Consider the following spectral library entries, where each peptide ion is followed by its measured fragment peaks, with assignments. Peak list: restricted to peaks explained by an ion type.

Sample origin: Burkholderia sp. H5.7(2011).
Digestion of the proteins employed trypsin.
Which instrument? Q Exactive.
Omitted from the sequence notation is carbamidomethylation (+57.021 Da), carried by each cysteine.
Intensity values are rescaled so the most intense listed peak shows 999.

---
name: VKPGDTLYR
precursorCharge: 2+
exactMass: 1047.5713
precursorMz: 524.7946
ions:
  - [84.08, 164, "imm K-NH3"]
  - [86.10, 65, "imm L/I"]
  - [127.09, 19, "internal-PG-CO"]
  - [136.08, 26, "imm Y"]
  - [155.08, 28, "internal-PG"]
  - [175.12, 78, "y1"]
  - [211.14, 27, "b2-NH3"]
  - [228.17, 105, "b2"]
  - [270.11, 41, "internal-PGD"]
  - [338.18, 15, "y2"]
  - [411.21, 284, "y7++"]
  - [475.26, 57, "y8++"]
  - [484.24, 16, "internal-PGDTL"]
  - [552.31, 158, "y4"]
  - [667.34, 48, "y5"]
  - [724.36, 150, "y6"]
  - [804.39, 37, "y7-NH3"]
  - [821.42, 999, "y7"]
Match probability: 0.99